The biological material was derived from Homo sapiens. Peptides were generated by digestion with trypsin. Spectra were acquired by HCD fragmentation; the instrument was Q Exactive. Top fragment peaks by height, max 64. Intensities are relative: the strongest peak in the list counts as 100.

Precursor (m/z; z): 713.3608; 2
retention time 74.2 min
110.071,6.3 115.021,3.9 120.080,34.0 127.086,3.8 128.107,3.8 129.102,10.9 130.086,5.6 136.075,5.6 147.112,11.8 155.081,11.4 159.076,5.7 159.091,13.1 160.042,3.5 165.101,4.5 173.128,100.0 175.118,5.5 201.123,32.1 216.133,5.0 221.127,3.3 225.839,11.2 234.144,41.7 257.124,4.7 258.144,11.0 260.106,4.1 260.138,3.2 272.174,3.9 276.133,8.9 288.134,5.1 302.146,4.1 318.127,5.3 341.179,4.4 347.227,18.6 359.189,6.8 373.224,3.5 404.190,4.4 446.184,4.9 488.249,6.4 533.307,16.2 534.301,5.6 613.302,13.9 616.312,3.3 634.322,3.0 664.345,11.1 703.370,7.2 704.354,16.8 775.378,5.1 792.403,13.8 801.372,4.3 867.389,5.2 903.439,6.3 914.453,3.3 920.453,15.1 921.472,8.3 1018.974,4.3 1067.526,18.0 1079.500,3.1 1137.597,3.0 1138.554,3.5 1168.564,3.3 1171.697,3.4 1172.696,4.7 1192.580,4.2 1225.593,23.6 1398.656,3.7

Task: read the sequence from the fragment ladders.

The uncharged mass of the precursor at m/z 713.3608 (2+) is 1424.707 Da.

y ladder (C-terminus first), start = water + proton (19.018):
y1 147.112: +128.094 = K
y2 234.144: +87.032 = S
y3 347.227: +113.083 = L/I
y4 533.307: +186.080 = W
y5 664.345: +131.038 = M
y6 792.403: +128.058 = Q
y7 920.453: +128.050 = Q
y8 1067.526: +147.073 = F
y9 1168.564: +101.038 = T
y10 1225.593: +57.029 = G
The last y ion falls 200.12 short of MH+, which corresponds to possibly L/I + S, or T + V

The b series is read from the N-terminus and starts from a proton (1.007):
b2 201.123: +200.116 = possibly L/I + S, or T + V
b3 258.144: +57.021 = G
b4 359.189: +101.045 = T
b6 634.322: +275.133 = possibly F + Q, or K + M(+15.99)
b? 1079.500: +445.178 = a gap, not read here
b? 1192.580: +113.080 = L/I
MH+ less water exceeds the last b ion by 215.12, corresponding to possibly K + S

Putting the steps together: (200.116 Da)GTFQQMWLSK. This is not a full sequence. L stands for leucine or isoleucine, which have the same mass.

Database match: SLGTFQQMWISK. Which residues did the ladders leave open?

The gap of 200.116 is SL, calculated 200.116.
Whole peptide: calculated 1424.712 Da, measured 1424.707.

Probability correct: 0.99
Marked peaks: 147.112 y_1, 234.144 y_2, 347.227 y_3, 533.307 y_4, 664.345 y_5, 792.403 y_6, 920.453 y_7, 1067.526 y_8, 1168.564 y_9, 1225.593 y_10, 613.302 y_10 2+, 201.123 b_2, 258.144 b_3, 359.189 b_4, 634.322 b_6, 1079.500 b_9, 1192.580 b_10, 129.102 y_1-H2O, 130.086 y_1-NH3, 216.133 y_2-H2O, 775.378 y_6-NH3, 903.439 y_7-NH3, 341.179 b_4-H2O, 488.249 b_5-H2O, 616.312 b_6-H2O, 173.128 a_2, 704.354 parent-H2O 2+, 159.076 int(GT), 257.124 int(QQ), 260.106 int(QM), 276.133 int(FQ), 318.127 int(MW), 404.190 int(FQQ), 446.184 int(QMW), 120.080 imm F, 159.091 imm W